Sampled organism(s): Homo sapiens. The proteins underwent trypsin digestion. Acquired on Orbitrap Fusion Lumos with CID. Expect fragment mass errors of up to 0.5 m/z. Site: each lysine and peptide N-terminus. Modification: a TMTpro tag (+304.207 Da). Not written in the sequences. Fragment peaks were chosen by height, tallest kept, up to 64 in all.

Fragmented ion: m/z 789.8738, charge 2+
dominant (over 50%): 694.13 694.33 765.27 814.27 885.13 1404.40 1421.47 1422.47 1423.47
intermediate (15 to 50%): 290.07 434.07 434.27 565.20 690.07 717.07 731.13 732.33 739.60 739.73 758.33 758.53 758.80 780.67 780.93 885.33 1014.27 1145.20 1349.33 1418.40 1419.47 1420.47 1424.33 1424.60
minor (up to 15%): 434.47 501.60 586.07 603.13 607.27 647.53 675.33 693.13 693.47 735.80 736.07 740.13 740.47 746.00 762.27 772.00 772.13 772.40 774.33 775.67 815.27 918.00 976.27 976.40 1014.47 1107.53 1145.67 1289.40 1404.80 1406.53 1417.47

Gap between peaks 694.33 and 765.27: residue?
A gap of 70.94 fits alanine (A), residue mass 71.04.

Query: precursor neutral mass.
Computed: 1577.733 Da. Method: (m/z − 1.00728) × 2.

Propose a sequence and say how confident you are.
#1 EMEAPGGPSEDR - high, 99%

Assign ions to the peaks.
y2 290.07
b1 434.07
b2 565.20
y5-17 586.07
y5 603.13
b3 694.33
y7 717.07
b4 765.27
prec-18^2+ 780.67
y8 814.27
y8 13C 815.27
y9 885.13
b7 976.27
y10 1014.27
y11 1145.20
b10 1289.40
b11 1404.40

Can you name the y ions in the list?
y2, y5, y7, y8, y9, y10 and y11.

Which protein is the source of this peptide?
pre-mRNA 3' end processing protein WDR33 (WDR33, Q9C0J8), residues 1246 to 1257.